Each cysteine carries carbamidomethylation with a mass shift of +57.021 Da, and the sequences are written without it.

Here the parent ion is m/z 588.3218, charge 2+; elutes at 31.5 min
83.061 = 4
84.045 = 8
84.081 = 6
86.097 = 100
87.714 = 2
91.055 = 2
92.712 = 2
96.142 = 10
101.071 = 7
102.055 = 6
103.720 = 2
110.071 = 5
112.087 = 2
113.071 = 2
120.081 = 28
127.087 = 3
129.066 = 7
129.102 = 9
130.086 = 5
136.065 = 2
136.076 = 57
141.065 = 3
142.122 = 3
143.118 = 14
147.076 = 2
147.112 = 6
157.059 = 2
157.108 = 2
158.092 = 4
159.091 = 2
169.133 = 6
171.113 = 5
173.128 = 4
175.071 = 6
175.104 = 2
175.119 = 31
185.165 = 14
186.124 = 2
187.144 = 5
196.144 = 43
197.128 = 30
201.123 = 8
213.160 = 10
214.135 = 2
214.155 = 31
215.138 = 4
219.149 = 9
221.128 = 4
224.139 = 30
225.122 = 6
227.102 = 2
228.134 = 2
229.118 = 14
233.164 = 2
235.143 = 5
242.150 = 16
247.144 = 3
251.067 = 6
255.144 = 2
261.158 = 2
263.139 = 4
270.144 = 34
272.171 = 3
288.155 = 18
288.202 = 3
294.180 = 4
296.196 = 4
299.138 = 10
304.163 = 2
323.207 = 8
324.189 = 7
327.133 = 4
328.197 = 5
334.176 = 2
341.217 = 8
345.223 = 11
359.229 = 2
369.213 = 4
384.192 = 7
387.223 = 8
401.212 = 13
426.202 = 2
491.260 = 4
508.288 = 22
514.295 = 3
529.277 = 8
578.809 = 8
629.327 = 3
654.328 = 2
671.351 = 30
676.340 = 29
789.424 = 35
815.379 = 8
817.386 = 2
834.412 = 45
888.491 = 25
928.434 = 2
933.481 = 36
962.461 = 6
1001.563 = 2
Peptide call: SSIVLFQPER
Certainty: confident, 99%
Modified residues: none; Calculated mass: 1174.6346 Da; Precursor error: -4.7 ppm; Explained intensity: 37%; Bonds covered: 8 of 9; Stretches of unproven order: none
Marked peaks: y1 = 175.119; y2 = 304.163; y3 = 401.212; y4 = 529.277; y5 = 676.340; y6 = 789.424; y7 = 888.491; b2 = 175.071; b3 = 288.155; b4 = 387.223; y1-H2O = 157.108; y1-NH3 = 158.092; y3-NH3 = 384.192; b2-H2O = 157.059; b3-H2O = 270.144; b4-H2O = 369.213; a2 = 147.076; a4 = 359.229; imm E-H2O = 84.045; imm L/I = 86.097; imm Q = 101.071; imm E = 102.055; imm R-NH3 = 112.087; imm F = 120.081

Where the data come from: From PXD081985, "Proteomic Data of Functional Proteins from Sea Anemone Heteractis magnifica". Sample conditions: organism: Heteractis magnifica; material: tentacle tissue. The proteins underwent trypsin digestion. Data were collected with HCD fragmentation on Q Exactive.